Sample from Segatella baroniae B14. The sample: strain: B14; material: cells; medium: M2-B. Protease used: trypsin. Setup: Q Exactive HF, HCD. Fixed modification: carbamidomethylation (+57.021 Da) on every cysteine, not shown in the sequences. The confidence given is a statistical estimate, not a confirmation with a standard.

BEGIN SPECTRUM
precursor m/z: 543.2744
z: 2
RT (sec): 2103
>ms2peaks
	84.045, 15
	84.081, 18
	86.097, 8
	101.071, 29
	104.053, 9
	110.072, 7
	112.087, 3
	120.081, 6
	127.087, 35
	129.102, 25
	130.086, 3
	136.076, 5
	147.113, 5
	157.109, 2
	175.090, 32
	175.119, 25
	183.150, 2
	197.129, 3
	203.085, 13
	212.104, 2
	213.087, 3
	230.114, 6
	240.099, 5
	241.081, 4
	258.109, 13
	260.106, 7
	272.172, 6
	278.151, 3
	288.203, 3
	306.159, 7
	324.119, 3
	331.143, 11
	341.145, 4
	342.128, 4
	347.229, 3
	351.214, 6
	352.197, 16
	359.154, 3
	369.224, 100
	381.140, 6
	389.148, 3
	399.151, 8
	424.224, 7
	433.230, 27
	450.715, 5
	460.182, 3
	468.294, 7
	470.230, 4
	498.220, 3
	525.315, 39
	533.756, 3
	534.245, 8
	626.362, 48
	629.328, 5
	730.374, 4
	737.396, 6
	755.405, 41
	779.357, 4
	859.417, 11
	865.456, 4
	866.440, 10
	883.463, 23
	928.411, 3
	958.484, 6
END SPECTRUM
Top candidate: AMQETGVPPR - confident, 99%
Formula: C45H76N14O15S
Monoisotopic mass: 1084.5335 Da
Mass error: +0.7 ppm
Matched intensity: 70%
Bonds covered: 8 of 9
Source protein: Peptidase T (pepT, D8DUS1)
Location: 337-346
Residues whose order the peaks leave open: A1-M2
Ions assigned:
84.045  E-H2O immonium
101.071  Q immonium
104.053  M immonium
112.087  R-NH3 immonium
157.109  y1-H2O
175.090  a2
175.119  y1
197.129  int. VP
203.085  b2
230.114  int. QE-CO
240.099  int. QE-H2O
258.109  int. QE
260.106  int. MQ
272.172  y2
331.143  b3
341.145  int. QET-H2O
351.214  y3-H2O
352.197  y3-NH3
359.154  int. QET
369.224  y3
389.148  int. MQE
433.230  y8-H2O 2+
460.182  b4
468.294  y4
525.315  y5
626.362  y6
737.396  y7-H2O
755.405  y7
865.456  y8-H2O
866.440  y8-NH3
883.463  y8